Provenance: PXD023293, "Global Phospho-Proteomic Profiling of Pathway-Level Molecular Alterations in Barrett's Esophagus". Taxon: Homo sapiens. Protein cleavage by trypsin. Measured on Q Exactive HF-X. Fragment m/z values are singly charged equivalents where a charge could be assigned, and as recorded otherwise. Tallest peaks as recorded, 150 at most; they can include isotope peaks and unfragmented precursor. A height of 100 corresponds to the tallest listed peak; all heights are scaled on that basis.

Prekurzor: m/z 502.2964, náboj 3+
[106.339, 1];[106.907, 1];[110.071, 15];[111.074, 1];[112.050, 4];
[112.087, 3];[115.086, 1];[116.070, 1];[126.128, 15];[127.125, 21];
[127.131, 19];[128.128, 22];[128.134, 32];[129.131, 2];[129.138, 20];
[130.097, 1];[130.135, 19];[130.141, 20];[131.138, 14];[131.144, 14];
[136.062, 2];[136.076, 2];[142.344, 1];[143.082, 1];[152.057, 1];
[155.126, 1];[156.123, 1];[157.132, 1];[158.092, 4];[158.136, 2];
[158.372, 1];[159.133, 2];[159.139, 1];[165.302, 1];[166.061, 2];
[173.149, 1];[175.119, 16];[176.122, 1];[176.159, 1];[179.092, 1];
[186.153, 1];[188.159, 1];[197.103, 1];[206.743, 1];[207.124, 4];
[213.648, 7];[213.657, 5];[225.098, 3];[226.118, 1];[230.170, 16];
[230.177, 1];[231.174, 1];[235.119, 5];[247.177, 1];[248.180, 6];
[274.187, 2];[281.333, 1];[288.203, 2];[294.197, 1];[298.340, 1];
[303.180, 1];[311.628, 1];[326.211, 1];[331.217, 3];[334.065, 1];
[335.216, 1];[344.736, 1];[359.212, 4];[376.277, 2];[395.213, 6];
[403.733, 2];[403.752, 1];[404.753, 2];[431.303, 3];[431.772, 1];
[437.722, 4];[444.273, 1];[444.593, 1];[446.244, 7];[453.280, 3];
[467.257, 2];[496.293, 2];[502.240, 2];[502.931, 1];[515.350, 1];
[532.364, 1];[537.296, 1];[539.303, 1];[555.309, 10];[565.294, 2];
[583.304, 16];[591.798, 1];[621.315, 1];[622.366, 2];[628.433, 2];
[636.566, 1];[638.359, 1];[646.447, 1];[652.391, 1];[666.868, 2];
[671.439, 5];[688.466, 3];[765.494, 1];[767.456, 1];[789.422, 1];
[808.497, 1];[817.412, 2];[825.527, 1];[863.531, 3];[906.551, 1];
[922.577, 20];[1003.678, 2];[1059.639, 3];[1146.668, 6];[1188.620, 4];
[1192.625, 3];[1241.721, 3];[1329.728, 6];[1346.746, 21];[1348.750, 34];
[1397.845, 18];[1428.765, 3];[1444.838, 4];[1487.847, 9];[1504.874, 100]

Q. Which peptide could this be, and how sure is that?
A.
1. [TMT6plex]-ESHPHGVK[TMT6plex]R (very strong, 99%)

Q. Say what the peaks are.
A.
110.071 → Imm-H
111.074 → Imm-H 13C
112.087 → Imm-R-17
126.128 → reporter ion
127.125 → reporter ion
127.131 → reporter ion
128.128 → reporter ion
128.134 → reporter ion
129.131 → reporter ion
129.138 → reporter ion
130.135 → reporter ion
130.141 → reporter ion
131.138 → reporter ion
131.144 → reporter ion
158.092 → y1-17
175.119 → y1
176.122 → y1 13C
230.170 → intact tag
231.174 → intact tag 13C
331.217 → a1
344.736 → y4^2
359.212 → b1
404.753 → y5-17^2
437.722 → b6^2
446.244 → b2
453.280 → y6-17^2
496.293 → precursor-18^3
515.350 → y2-17
555.309 → a3
565.294 → b3-18
583.304 → b3
671.439 → y4-17
688.466 → y4
789.422 → a5
808.497 → y5-17
817.412 → b5
825.527 → y5
922.577 → y6
1059.639 → y7
1146.668 → y8
1504.874 → precursor